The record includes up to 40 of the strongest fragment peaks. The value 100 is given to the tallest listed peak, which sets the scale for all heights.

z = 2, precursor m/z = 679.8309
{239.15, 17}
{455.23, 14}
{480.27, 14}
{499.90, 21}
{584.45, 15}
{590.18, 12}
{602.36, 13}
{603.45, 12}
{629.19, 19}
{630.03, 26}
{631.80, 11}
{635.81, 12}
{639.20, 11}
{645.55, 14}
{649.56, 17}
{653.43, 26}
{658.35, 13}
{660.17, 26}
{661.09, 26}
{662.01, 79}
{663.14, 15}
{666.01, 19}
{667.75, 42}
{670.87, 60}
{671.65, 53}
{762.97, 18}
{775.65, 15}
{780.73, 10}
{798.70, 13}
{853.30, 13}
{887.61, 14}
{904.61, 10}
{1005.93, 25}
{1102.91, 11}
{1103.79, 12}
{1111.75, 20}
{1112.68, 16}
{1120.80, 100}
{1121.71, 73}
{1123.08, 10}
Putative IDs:
  THDTETANQITK - 99%
Calculated monoisotopic mass: 1357.6474 Da
Share of listed intensity explained: 36%
Cleavages seen: 5 of 11
Order not shown by the fragments: T1-H2, D3-T4, T6-Q9, T11-K12
Identified fragments: y7 (775.65); y8 (904.61); y10 (1120.80); b5 (584.45); b9(2+) (499.90); b10 (1111.75); y8-17 (887.61); precursor-18(2+) (670.87); b10 isotope (1112.68); y10 isotope (1121.71)

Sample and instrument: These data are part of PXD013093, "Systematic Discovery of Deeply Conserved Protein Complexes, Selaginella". Source organism: Selaginella moellendorffii. The sample: run type: fraction series; material: green tissue; extract: native protein extract, size exclusion chromatography; fraction: SEC fraction 30. Digestion of the proteins employed trypsin. Mass spectrometer: Orbitrap Fusion Lumos. Fragment m/z values are accurate only to about 0.5.